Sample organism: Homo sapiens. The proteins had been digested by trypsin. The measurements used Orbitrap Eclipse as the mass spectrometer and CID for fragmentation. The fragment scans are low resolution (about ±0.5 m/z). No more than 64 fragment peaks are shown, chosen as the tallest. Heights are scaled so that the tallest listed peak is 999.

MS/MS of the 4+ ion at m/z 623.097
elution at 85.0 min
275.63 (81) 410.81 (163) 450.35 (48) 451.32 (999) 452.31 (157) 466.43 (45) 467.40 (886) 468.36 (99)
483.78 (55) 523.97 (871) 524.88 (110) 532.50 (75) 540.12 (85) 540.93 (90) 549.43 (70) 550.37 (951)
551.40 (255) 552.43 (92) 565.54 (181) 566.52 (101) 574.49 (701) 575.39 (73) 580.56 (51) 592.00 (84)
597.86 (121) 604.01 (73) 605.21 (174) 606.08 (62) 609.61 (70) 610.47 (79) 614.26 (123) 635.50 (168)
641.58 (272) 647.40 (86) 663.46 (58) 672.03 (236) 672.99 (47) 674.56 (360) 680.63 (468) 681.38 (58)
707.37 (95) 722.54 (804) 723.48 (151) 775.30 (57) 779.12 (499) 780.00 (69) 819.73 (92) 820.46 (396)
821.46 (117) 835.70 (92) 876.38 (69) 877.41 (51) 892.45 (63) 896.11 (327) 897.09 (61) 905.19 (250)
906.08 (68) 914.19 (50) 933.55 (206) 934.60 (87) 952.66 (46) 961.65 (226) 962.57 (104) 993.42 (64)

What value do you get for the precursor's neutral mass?
Subtract 1.00728 from the m/z and multiply the result by 4: 2488.359 Da.

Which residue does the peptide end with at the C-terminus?
K (lysine).

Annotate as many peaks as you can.
451.32 y1, 550.37 y2, 663.46 y3, 614.26 y8^2, 672.03 y9^2, 722.54 y10^2, 779.12 y11^2, 835.70 y12^2, 707.37 b4, 820.46 b5, 933.55 b6, 467.40 b6^2, 523.97 b7^2, 574.49 b8^2, 914.19 b14^2, 565.54 b8-H2O^2, 680.63 b10-H2O^2, 905.19 b14-H2O^2, 961.65 b15-H2O^2, 452.31 y1+i, 551.40 y2+i, 821.46 b5+i, 934.60 b6+i

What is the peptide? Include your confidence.
  (tmtpro)-EASDIILTDDNFTSIVK(tmtpro) (prob. 99%)

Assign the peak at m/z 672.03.
m/z 672.03, ion y9^2, the last 9 residues (DDNFTSIVK), charge 2+.

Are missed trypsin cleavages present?
No missed cleavages.

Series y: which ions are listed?
y1, y2, y3, y8, y9, y10, y11 and y12.

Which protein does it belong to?
Plasma membrane calcium-transporting ATPase 3 (ATP2B3, Q16720), residues 821 to 837 (not unique: other genes encoding it, 2).